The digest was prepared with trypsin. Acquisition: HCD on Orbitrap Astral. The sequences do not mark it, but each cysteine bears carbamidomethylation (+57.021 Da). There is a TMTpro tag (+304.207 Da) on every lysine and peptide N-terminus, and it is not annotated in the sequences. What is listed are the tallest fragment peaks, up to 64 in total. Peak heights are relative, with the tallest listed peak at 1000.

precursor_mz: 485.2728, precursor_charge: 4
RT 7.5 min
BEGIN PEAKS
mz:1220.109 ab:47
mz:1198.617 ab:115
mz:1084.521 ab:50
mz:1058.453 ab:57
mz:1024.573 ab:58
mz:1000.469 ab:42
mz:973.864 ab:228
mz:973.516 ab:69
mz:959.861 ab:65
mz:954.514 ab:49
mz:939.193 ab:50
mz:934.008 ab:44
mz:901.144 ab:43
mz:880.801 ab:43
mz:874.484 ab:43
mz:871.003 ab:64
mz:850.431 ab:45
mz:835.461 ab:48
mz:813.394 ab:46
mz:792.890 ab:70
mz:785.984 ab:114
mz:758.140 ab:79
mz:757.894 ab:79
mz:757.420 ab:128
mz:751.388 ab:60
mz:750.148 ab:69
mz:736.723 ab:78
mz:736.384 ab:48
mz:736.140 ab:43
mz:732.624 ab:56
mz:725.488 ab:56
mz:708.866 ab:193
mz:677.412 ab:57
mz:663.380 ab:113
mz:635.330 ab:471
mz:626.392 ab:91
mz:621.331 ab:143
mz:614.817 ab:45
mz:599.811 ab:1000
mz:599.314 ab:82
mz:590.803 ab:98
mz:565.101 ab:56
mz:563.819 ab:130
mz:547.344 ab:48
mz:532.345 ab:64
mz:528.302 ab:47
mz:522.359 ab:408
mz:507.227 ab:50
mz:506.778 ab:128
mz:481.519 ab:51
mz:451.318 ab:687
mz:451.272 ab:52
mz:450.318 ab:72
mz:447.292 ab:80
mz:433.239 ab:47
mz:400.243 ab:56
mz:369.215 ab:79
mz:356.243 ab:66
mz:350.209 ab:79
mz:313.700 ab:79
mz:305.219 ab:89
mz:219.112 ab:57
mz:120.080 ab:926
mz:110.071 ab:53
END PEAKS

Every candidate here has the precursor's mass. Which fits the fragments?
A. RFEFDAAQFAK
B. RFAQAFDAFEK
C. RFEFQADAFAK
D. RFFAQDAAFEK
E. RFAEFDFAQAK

C fits best. Count the b and y ions that match: 5 for A, 1 for B, 8 for C, 1 for D and 3 for E.

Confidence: 0.99
Annotated peaks: imm(F) = 120.080 | int(AF) = 219.112 | b3++ = 369.215 | y1 = 451.318 | b5++ = 506.778 | y2 = 522.359 | b7-H2O++ = 590.803 | b7++ = 599.811 | b8++ = 635.330 | b9++ = 708.866 | b7 = 1198.617